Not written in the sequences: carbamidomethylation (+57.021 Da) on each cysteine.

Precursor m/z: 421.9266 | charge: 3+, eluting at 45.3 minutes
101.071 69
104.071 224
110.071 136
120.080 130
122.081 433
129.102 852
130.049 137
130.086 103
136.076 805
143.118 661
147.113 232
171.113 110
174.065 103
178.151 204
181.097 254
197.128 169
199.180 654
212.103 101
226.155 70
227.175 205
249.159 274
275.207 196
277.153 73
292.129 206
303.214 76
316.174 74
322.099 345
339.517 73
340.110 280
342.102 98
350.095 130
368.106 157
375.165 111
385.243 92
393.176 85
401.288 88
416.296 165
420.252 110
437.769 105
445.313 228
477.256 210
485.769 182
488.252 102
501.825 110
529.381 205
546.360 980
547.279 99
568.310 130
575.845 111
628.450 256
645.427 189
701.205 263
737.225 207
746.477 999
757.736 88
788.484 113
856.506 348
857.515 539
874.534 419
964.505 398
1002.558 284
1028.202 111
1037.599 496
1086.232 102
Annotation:
147.113	y1 +K
275.207	y2 +K
445.313	y4 +GL
546.360	y5 +T
645.427	y6 +V
746.477	y7 +T
874.534	y8 +Q
437.769	y8++
1037.599	y9 +Y
575.845	y10++ +L
227.175	b2 +IL
129.102	y1-H2O
130.086	y1-NH3
857.515	y8-NH3
199.180	a2
143.118	internal-GL-CO
171.113	internal-GL
249.159	internal-LY-CO
277.153	internal-LY
292.129	internal-YQ
375.165	internal-YQT-H2O
393.176	internal-YQT
101.071	imm. Q
136.076	imm. Y
Sequences that fit:
- ILYQTVTGLKK: 0.99
PTMs: none
Precursor mass error: -1.5 ppm
Cleavages seen: 9 of 10
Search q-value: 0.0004
Protein: Serine/threonine-protein kinase RIO1 (RIOK1, Q9BRS2)
Precursor neutral mass: 1262.758 Da

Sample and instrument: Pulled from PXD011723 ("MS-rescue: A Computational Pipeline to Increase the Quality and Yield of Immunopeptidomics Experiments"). Taxonomy: Homo sapiens. No protease step here; the peptides were measured undigested. Acquired on Orbitrap Fusion Lumos.